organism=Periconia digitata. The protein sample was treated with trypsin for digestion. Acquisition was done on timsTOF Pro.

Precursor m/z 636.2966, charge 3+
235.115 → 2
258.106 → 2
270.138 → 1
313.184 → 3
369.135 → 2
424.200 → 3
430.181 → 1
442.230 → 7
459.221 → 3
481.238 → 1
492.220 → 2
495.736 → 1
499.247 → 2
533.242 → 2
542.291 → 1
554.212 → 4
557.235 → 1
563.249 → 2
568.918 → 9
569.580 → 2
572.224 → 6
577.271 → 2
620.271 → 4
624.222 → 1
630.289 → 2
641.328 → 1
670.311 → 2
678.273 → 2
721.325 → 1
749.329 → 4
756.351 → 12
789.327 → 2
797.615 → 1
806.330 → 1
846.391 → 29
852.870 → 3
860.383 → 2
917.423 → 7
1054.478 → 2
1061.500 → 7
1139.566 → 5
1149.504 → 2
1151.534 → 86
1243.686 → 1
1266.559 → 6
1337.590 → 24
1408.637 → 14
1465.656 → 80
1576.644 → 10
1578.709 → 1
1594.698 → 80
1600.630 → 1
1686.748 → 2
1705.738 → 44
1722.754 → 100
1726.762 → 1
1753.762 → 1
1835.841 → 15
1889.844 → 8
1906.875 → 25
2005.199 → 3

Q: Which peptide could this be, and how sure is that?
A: ALQEGAADPHAPTGTAEDR
Conf.: 0.99
Also possible: none in contention

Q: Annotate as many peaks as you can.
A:
749.329 y7
846.391 y8
917.423 y9
459.221 y9(2+)
1054.478 y10
1151.534 y11
1266.559 y12
1337.590 y13
1408.637 y14
1465.656 y15
1594.698 y16
1722.754 y17
1835.841 y18
313.184 b3
442.230 b4
499.247 b5
641.328 b7
756.351 b8
495.736 b10(2+)
1061.500 b11
789.327 y16-NH3(2+)
1705.738 y17-NH3
852.870 y17-H2O(2+)
481.238 b5-H2O
630.289 precursor-H2O(3+)
1906.875 precursor
235.115 internal PH
258.106 internal QE

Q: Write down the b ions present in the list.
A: b3, b4, b5, b7, b8, b10 and b11.

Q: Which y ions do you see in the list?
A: y7, y8, y9, y10, y11, y12, y13, y14, y15, y16, y17 and y18.

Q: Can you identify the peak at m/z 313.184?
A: m/z 313.184 is labelled b3, which refers to the first 3 residues (ALQ), charge 1+.

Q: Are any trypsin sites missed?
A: No site was missed.